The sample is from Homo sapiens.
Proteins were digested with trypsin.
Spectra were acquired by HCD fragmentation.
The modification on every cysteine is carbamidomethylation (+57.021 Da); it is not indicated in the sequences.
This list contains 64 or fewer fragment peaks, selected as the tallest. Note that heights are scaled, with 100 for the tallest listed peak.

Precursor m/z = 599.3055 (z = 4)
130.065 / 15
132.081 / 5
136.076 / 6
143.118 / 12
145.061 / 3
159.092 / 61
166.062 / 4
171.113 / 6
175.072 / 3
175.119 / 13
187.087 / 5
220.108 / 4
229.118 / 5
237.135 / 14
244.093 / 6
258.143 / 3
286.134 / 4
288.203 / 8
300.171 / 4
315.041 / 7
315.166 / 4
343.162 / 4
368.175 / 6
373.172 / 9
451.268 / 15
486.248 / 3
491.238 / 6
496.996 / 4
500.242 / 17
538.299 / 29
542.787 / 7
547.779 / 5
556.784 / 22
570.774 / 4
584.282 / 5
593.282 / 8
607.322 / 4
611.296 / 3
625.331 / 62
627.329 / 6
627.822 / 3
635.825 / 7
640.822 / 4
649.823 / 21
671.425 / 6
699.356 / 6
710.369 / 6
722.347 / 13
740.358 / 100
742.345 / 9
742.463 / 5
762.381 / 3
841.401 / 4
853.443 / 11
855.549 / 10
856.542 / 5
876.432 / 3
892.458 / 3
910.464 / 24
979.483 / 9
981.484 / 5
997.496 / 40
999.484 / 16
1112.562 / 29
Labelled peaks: 136.08 (Y immonium); 143.12 (int(GL-CO)); 145.06 (int(SG)); 159.09 (W immonium); 171.11 (int(GL)); 175.07 (int(SS)); 175.12 (y1); 229.12 (int(LD)); 237.14 (b2); 258.14 (int(SGL)); 288.20 (y2); 300.17 (int(LW)); 368.18 (b3); 373.17 (int(SGLD)); 451.27 (y3); 491.24 (b9-H2O(2+)); 500.24 (b9(2+)); 538.30 (y4); 547.78 (b10-H2O(2+)); 556.78 (b10(2+)); 593.28 (b5-H2O); 607.32 (y5-H2O); 611.30 (b5); 625.33 (y5); 640.82 (b11-H2O(2+)); 649.82 (b11(2+)); 699.36 (b12(2+)); 710.37 (b6); 722.35 (y6-H2O); 740.36 (y6); 762.38 (b14-H2O(2+)); 841.40 (b7); 853.44 (y7); 876.43 (b16-H2O(2+)); 892.46 (y16(2+)); 910.46 (y8); 979.48 (y9-H2O); 997.50 (y9); 999.48 (b9); 1112.56 (b10)
Ranking:
1) VHMKDVMSALWVSGLDSSYLR | confident
Modifications: none
Formula: C106H168N28O31S2
Calculated monoisotopic mass: 2393.1872 Da
Error: +2.4 ppm
Intensity explained: 82%
Bond coverage: 17 of 20
Protein's organism: Homo sapiens
Measured neutral mass: 2393.193 Da